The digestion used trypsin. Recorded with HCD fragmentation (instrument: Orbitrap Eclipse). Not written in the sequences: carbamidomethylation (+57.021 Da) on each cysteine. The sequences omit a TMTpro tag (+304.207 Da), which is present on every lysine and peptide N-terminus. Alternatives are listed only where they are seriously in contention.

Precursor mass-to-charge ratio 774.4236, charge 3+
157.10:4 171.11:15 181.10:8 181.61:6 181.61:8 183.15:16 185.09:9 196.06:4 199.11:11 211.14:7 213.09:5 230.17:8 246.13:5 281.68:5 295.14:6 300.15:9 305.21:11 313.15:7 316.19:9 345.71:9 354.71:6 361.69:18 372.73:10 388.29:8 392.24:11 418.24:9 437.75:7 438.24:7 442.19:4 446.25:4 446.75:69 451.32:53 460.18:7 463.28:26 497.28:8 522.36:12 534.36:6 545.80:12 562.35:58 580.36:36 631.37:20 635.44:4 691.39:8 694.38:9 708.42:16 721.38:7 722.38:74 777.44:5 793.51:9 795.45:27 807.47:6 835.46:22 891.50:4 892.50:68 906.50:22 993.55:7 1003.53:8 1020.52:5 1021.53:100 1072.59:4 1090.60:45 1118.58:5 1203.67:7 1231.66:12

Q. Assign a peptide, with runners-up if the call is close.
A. SAVCIADPLPTPSQEK (secure, 99%)

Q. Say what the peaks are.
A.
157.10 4 int(PS-CO)
171.11 15 int(AV)
181.10 8 int(PT-H2O)
181.61 6 ?
181.61 8 ?
183.15 16 int(PL-CO)
185.09 9 int(PS)
196.06 4 ?
199.11 11 int(PT)
211.14 7 int(PL)
213.09 5 int(DP)
230.17 8 ?
246.13 5 ?
281.68 5 y2-H2O++
295.14 6 int(PSQ-H2O)
300.15 9 int(IAD)
305.21 11 intact tag
313.15 7 int(PSQ)
316.19 9 ?
345.71 9 y3-H2O++
354.71 6 y3++
361.69 18 ?
372.73 10 ?
388.29 8 ?
392.24 11 b1+
418.24 9 ?
437.75 7 y5-H2O++
438.24 7 y5-NH3++
442.19 4 int(PSQE)
446.25 4 ?
446.75 69 y5++
451.32 53 y1+
460.18 7 int(CIAD)
463.28 26 b2+
497.28 8 y6++
522.36 12 ?
534.36 6 a3+
545.80 12 y7++
562.35 58 b3+
580.36 36 y2+
631.37 20 ?
635.44 4 ?
691.39 8 y3-NH3+
694.38 9 a4+
708.42 16 y3+
721.38 7 ?
722.38 74 b4+
777.44 5 y4-H2O+
793.51 9 ?
795.45 27 y4+
807.47 6 a5+
835.46 22 b5+
891.50 4 ?
892.50 68 y5+
906.50 22 b6+
993.55 7 y6+
1003.53 8 ?
1020.52 5 ?
1021.53 100 b7+
1072.59 4 y7-H2O+
1090.60 45 y7+
1118.58 5 b8+
1203.67 7 a9+
1231.66 12 b9+

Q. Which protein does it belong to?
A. Ribonucleases P/MRP protein subunit POP1 (POP1, Q99575), residues 355 to 370.

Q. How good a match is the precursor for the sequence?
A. The error is -4.5 ppm, given a calculated m/z of 774.4271.

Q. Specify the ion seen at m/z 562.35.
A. m/z 562.35 is b3+: the first 3 residues (SAV), charge 1+.